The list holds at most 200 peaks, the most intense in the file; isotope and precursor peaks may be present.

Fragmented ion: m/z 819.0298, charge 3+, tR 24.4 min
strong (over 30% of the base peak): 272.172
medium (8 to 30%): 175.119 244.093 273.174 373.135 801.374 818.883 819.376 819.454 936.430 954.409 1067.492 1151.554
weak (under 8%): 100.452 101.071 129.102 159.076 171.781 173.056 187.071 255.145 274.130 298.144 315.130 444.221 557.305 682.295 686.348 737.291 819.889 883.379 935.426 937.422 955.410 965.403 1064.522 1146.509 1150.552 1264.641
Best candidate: DAQMVHSNALNEDTQDELGDPR
Probability: 0.99
Also possible: nothing close
PTMs: none
Elemental formula: C98H155N31O41S
Monoisotopic mass: 2454.0717 Da
Share of listed intensity explained: 67%
Bonds covered: 12 of 21
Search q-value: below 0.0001
Protein: Alpha-2-macroglobulin receptor-associated protein (Lrpap1, P55302)
Location: 132-153
Protein's organism: Mus musculus
Neutral mass: 2454.068 Da
Order taken from the database: D1-A2, M4-H6, S7-N8, N11-Q15, G19-D20
Ion assignments: y2+ at 272.172, b9+ at 954.409, y1+ at 175.119, int(NE) at 244.093, y7+ at 801.374, b10+ at 1067.492, y2+ M+1 at 273.174, int(QDE) at 373.135, b9+ M+1 at 955.410, b3+ at 315.130, y5+ at 557.305, y4+ at 444.221, y2-NH3+ at 255.145, b8+ at 883.379, y6+ at 686.348, imm Q at 101.071, b6+ at 682.295, int(GD) at 173.056, a2+ at 159.076, b2+ at 187.071

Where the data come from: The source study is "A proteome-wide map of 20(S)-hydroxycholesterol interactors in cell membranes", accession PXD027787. Taxonomy: Mus musculus. Recorded for this sample: strain: NIH3T3; material: cell lysate; extract: biotinylated 20(S)-hydroxycholesterol probe pulldown. Proteins were proteolysed with trypsin. Fragmentation type: HCD.